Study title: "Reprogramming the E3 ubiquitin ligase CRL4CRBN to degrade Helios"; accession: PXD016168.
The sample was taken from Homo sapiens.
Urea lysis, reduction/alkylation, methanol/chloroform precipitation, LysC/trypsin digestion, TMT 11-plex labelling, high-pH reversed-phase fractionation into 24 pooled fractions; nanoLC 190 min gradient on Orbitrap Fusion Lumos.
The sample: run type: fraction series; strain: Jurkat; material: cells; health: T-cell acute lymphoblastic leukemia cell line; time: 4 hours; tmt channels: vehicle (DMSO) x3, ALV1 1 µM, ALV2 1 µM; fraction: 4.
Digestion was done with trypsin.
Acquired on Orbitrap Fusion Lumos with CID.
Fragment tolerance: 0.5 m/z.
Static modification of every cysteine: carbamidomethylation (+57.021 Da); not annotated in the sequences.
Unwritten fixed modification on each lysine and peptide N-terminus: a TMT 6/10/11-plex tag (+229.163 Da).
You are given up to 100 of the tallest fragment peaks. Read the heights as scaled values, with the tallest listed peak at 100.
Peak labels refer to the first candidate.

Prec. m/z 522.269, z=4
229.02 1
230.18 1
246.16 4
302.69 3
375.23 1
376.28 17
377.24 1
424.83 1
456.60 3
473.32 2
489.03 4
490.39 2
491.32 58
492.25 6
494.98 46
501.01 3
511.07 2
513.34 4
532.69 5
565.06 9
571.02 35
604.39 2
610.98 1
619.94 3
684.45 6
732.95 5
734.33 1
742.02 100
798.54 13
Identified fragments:
- 376.28: y1+ +K
- 491.32: y2+ +D
- 246.16: y2++
- 604.39: y3+ +I
- 302.69: y3++
- 619.94: b8++
- 684.45: b9++ +E
- 742.02: b10++ +D
- 494.98: b10+++
- 798.54: b11++ +I
- 732.95: b10-H2O++
- 565.06: b12-H2O+++
- 377.24: y1+ iso1
- 492.25: y2+ iso1
Match: EIFDHHTEEDIDK, probability 0.99
Monoisotopic mass: 2085.0420 Da; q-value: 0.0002; Source protein: Outer kinetochore KNL1 complex subunit KNL1 (KNL1, Q8NG31); Protein's organism: Homo sapiens; Measured neutral mass: 2085.047 Da; Residues whose order the peaks leave open: E1-E8